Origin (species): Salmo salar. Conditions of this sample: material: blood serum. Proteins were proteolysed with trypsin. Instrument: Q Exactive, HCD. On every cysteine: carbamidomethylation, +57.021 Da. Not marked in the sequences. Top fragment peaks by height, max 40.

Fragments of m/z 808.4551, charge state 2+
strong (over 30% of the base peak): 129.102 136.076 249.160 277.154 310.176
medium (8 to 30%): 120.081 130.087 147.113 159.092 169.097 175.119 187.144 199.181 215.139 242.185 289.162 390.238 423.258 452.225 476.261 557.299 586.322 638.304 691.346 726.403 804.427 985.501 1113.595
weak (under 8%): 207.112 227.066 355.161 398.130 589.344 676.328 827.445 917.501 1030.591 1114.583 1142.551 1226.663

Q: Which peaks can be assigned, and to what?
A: 277.154 (b(2)); 249.160 (a(2)); 136.076 (imm. Y); 129.102 (y(1)-H2O); 310.176 (y(2)); 390.238 (b(3)); 985.501 (y(8)); 147.113 (y(1)); 1113.595 (y(9)); 130.087 (y(1)-NH3); 242.185 (internal IK); 586.322 (y(4)); 557.299 (y(9)²⁺); 423.258 (y(3)); 726.403 (b(12)-H2O²⁺); 1226.663 (y(10)); 1030.591 (b(9))

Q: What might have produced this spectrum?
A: IYIIKGDQVYIYK
Est. probability: 99%
Could also be: -

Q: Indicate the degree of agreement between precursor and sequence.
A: The mass error is -4.0 ppm, as the calculated m/z is 808.4583.

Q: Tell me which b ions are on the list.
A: b2, b3 and b9.